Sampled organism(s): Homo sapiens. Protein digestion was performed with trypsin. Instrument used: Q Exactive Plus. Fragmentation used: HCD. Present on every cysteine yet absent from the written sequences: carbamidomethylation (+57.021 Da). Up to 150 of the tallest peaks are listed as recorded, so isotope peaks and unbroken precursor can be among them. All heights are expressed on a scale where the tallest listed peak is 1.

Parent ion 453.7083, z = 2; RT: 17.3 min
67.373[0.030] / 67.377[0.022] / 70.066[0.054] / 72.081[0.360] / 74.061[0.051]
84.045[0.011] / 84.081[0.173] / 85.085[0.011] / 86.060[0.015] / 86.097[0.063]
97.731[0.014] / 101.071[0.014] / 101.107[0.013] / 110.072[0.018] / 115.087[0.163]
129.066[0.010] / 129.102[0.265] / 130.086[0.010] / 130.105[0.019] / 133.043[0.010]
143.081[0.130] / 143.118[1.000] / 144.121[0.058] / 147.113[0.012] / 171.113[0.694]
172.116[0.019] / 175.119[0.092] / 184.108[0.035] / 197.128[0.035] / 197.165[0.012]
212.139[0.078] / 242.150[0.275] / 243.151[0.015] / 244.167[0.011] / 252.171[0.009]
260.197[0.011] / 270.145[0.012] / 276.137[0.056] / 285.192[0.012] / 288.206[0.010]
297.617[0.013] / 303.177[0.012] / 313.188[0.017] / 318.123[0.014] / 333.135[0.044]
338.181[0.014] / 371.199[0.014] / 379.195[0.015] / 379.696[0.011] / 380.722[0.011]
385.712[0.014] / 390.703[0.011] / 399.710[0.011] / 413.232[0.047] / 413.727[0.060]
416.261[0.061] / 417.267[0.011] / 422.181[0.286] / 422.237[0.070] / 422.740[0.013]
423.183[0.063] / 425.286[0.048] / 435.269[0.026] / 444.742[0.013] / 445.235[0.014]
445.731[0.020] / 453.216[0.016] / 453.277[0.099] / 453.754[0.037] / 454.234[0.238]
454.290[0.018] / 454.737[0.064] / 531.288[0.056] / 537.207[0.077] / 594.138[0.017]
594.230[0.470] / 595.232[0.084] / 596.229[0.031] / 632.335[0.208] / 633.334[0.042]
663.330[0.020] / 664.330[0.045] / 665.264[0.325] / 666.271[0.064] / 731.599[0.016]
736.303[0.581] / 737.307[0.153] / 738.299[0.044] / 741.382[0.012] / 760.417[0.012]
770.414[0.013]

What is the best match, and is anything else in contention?
AVAAGN[Deamidated]SCR (secure)

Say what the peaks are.
imm. V at 72.081, int AG-CO at 101.071, int AA-CO at 115.087, int AG at 129.066, imm. C(cam) at 133.043, int AA at 143.081, a2 at 143.118, a2+i at 144.121, b2 at 171.113, b2+i at 172.116, y1 at 175.119, b3 at 242.150, b3+i at 243.151, a4 at 285.192, y5²⁺ at 297.617, b4 at 313.188, y2-NH3 at 318.123, y6²⁺ at 333.135, y3 at 422.181, y3+i at 423.183, y4 at 537.207, y5 at 594.230, y5+i at 595.232, y6 at 665.264, y6+i at 666.271, y7 at 736.303, y7+i at 737.307